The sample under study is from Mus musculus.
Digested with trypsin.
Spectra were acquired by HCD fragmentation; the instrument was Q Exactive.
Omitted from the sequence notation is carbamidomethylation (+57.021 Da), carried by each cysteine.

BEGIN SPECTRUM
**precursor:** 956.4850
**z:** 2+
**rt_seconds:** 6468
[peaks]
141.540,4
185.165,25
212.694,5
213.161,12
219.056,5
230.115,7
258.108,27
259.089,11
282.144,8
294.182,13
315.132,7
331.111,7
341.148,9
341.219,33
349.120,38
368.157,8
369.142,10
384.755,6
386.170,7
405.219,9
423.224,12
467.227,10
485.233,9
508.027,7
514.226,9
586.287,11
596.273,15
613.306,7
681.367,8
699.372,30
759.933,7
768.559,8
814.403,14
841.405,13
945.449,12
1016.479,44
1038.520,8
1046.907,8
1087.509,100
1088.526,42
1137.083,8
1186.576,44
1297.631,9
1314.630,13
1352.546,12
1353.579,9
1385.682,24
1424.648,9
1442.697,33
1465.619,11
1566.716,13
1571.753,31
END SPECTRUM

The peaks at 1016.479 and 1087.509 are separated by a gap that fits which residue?
The spacing comes out at 71.030. That corresponds to alanine (A), residue mass 71.037.

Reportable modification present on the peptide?
No modification to report.

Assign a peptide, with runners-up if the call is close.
{"LVQEGAQVAAMDLYEFK": 0.99}

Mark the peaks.
294.182 y2; 423.224 y3; 586.287 y4; 699.372 y5; 814.403 y6; 945.449 y7; 1016.479 y8; 1087.509 y9; 1186.576 y10; 1314.630 y11; 1385.682 y12; 1442.697 y13; 1571.753 y14; 213.161 b2; 341.219 b3; 405.219 y3-18; 681.367 y5-18; 1297.631 y11-17; 841.405 y15-18^2+; 185.165 a2; 230.115 int QE-28; 258.108 int QE; 315.132 int QEG; 386.170 int QEGA

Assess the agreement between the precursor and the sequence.
Theory gives m/z 956.4797; the error is then +5.6 ppm.

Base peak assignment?
The peak at m/z 1087.509 is assigned to y9, which represents the last 9 residues (AAMDLYEFK), charge 1+.

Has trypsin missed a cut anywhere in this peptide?
No.